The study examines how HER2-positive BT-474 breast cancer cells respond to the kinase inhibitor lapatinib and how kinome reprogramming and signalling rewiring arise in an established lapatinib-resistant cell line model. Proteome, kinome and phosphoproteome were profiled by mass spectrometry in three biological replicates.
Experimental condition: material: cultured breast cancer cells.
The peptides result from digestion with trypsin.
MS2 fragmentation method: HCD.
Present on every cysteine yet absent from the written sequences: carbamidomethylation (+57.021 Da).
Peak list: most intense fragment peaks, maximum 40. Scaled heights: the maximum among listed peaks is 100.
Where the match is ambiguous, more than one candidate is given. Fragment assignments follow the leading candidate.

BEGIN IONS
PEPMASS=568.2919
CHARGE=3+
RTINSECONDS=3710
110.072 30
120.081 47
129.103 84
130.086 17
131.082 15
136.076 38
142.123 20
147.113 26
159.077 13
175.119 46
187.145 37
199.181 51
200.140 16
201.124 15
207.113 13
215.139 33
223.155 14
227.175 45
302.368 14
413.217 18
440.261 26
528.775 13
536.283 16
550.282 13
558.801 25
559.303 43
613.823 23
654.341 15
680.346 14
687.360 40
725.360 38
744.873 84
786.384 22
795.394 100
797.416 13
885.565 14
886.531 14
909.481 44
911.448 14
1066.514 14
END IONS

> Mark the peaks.
y1 = 147.113 | y3 = 413.217 | y3^2 = 207.113 | y9^2 = 528.775 | y11^2 = 613.823 | y12^2 = 687.360 | y13^2 = 744.873 | y14^2 = 795.394 | b2 = 215.139 | y1-H2O = 129.103 | y1-NH3 = 130.086 | y14-H2O^2 = 786.384 | a2 = 187.145 | int LS = 201.124 | imm. H = 110.072 | imm. F = 120.081

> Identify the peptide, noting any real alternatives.
1. LTDFGLSKEAIDHEK, probability 99%

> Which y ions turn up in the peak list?
y1, y3, y9, y11, y12, y13 and y14.